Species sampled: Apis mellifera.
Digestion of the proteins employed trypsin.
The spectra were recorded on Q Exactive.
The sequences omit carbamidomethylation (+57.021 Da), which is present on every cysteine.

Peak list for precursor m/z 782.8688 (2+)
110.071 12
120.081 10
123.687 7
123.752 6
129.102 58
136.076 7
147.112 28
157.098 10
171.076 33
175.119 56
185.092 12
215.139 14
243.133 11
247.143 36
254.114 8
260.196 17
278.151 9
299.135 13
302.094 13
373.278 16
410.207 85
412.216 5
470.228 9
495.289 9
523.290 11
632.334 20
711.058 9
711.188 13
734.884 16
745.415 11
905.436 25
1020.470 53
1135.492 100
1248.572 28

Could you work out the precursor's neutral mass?
Mass (neutral) 1563.723 Da, computed as (m/z − 1.00728) × 2.

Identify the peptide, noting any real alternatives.
STQIDDCLTQLDR
Probability correct: 99%

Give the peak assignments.
b2-H2O+ 171.076 | y1+ 175.119 | internal LT 215.139 | b3-H2O+ 299.135 | b4-H2O+ 412.216 | y5+ 632.334 | y6+ 745.415 | y7+ 905.436 | y8+ 1020.470 | y9+ 1135.492 | y10+ 1248.572

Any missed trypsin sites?
It has none.

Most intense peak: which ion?
m/z 1135.492 is y9+: the last 9 residues (DDCLTQLDR), charge 1+.